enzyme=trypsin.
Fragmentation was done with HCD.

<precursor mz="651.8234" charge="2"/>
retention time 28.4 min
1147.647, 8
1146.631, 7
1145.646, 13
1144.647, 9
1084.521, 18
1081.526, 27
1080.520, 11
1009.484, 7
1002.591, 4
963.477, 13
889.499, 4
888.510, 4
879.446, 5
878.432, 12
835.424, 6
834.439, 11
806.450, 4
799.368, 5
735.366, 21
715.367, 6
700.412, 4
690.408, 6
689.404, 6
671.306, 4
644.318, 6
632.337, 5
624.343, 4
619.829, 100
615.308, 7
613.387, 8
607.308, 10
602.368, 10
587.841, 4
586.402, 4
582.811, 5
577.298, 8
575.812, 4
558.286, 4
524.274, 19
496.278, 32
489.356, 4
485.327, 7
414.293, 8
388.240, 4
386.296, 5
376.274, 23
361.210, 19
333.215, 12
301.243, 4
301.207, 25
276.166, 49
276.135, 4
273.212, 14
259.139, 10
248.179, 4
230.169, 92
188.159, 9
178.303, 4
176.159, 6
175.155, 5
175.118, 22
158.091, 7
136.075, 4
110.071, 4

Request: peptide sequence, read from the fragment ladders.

The 2+ precursor ion, m/z 651.8234, has neutral mass 1301.632 Da.

y series, C-terminal end first, starting from the mass of water plus a proton (19.018):
y1 175.118: +156.100 = R
y2 276.166: +101.048 = T
y 632.337: +356.171 = a gap (residues unknown)
Delta (MH+ - last y): 670.30 = a gap (residues unknown)

Here is the b series, read from the N-terminus and starting from a proton (1.007):
b1 361.210: +360.203 = M with the terminal +229.16
b2 524.274: +163.064 = Y
b3 671.306: +147.032 = M(+15.99)
b4 799.368: +128.062 = Q

Across the two ladders, b 799.368 to the complement of y 276.166: 228.11 = possibly D + L/I, or E + V, or M + P (order not shown)

From these steps alone: (tmt)-MYM(ox)Q[228.11]TR.

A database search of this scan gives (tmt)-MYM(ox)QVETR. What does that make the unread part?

The gap of 228.11 is VE, calculated 228.111.
Its calculated mass is 1301.631 Da, and the precursor gives 1301.632.

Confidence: secure, 99%
Annotation: 136.075: Imm-Y; 158.091: y1-NH3; 175.118: y1; 230.169: intact tag; 259.139: y2-NH3; 276.166: y2; 333.215: a1; 361.210: b1; 496.278: a2; 524.274: b2; 607.308: b3-CH4SO; 615.308: y5-NH3; 632.337: y5; 671.306: b3; 715.367: y6-CH4SO; 735.366: b4-CH4SO; 799.368: b4; 834.439: b5-CH4SO; 878.432: y7-CH4SO; 963.477: b6-CH4SO